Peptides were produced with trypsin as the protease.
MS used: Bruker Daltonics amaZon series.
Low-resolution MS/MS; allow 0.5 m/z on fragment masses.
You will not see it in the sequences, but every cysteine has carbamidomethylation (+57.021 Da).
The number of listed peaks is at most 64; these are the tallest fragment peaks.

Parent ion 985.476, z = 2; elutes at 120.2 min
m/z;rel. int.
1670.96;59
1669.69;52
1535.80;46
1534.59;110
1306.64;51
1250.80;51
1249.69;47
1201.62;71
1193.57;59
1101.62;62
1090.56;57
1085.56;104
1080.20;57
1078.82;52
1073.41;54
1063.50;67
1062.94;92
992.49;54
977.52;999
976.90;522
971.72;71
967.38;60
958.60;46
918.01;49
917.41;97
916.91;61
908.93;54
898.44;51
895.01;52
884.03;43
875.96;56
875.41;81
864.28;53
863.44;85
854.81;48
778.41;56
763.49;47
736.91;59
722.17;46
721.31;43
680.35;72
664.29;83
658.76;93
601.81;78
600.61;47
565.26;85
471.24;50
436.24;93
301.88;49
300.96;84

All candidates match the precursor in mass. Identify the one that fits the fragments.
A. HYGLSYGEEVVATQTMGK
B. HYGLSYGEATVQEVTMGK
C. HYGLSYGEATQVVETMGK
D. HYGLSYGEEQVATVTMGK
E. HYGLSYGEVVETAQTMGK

The peptide is HYGLSYGEATQVVETMGK (C). b and y ion matches: 11 for A, 14 for B, 16 for C, 11 for D and 11 for E.

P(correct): 99%
Ions assigned:
300.96: b2
436.24: y4
471.24: b4
565.26: y5
664.29: y6
721.31: b6
763.49: y7
778.41: b7
917.41: y17^2
976.90: precursor-H2O^2
992.49: y9
1063.50: y10
1249.69: y12
1306.64: b12
1534.59: b14
1669.69: y16